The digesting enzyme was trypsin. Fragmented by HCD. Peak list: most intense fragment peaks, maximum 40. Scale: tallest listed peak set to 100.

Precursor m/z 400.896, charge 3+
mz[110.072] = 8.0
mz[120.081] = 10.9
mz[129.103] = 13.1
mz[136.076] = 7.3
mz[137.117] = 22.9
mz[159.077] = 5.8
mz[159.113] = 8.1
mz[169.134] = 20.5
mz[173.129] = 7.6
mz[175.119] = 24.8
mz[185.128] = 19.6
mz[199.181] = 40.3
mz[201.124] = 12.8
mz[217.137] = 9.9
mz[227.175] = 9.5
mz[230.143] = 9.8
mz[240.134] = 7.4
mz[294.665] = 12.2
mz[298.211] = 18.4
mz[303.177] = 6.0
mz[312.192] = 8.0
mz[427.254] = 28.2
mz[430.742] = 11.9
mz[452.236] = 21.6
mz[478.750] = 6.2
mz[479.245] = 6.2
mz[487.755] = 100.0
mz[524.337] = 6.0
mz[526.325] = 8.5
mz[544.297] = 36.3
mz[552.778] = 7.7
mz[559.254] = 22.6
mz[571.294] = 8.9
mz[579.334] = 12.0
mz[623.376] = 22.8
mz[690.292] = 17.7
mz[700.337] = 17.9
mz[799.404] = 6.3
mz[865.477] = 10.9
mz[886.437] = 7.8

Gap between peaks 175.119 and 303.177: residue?
The match is glutamine (Q): gap 128.058, residue mass 128.059.

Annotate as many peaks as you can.
175.119 = y1; 303.177 = y2; 230.143 = y3²⁺; 294.665 = y4²⁺; 452.236 = y7²⁺; 487.755 = y8²⁺; 544.297 = y9²⁺; 227.175 = b2; 298.211 = b3; 571.294 = y4-NH3; 700.337 = y5-NH3; 799.404 = y6-NH3; 886.437 = y7-NH3; 478.750 = y8-H2O²⁺; 479.245 = y8-NH3²⁺; 199.181 = a2; 159.077 = internal AS; 185.128 = internal LA

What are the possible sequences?
LLASVEERQR
Est. probability: 99%
Also possible: none found

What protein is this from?
EMILIN-1 (EMILIN1, Q9Y6C2), residues 329 to 338.

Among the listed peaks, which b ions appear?
b2 and b3.